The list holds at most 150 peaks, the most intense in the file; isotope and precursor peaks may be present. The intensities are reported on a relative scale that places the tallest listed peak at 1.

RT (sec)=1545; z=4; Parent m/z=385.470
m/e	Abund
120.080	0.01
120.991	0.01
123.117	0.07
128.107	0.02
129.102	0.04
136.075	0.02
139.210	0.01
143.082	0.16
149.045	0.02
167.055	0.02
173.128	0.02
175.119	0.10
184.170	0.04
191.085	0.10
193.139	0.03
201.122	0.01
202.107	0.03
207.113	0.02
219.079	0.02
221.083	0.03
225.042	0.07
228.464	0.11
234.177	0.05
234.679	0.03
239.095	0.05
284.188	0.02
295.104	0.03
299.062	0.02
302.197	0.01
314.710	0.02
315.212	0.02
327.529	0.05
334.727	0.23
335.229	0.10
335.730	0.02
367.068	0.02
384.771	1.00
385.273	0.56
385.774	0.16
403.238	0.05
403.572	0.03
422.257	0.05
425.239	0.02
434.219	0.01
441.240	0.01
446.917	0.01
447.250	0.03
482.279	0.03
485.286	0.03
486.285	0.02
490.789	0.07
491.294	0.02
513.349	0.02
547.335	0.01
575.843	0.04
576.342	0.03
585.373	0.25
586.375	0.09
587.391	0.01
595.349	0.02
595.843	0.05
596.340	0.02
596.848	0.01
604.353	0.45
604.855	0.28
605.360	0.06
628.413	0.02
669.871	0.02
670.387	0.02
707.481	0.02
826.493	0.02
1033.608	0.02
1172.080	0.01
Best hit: LSMGGLHSSRPLKR - confident
Cleavages seen: 8 of 13; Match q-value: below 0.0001; Protein: RBPJ-interacting and tubulin-associated protein 1 (RITA1, Q96K30); Location: 183-196; Protein's organism: Homo sapiens
Interpreted peaks: 175.12 y1, 513.35 y4, 422.26 y7^2, 490.79 y8^2, 327.53 y8^3, 547.34 y9^2, 575.84 y10^2, 604.35 y11^2, 403.24 y11^3, 669.87 y12^2, 446.92 y12^3, 201.12 b2, 826.49 y7-17, 482.28 y8-17^2, 595.35 y11-18^2, 595.84 y11-17^2, 173.13 a2, 403.57 y11^3 iso1, 491.29 y8^2 iso1, 576.34 y10^2 iso1, 596.34 y11-17^2 iso1, 604.86 y11^2 iso1, 605.36 y11^2 iso2

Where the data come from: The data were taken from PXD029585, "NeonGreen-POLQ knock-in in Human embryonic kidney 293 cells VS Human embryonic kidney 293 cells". organism=Homo sapiens. Recorded for this sample: strain: HEK-293T; material: nuclear extract; extract: mNeonGreen-Trap immunoprecipitation. The digest was prepared with trypsin. MS instrument: Orbitrap Exploris 480 | fragmentation: HCD.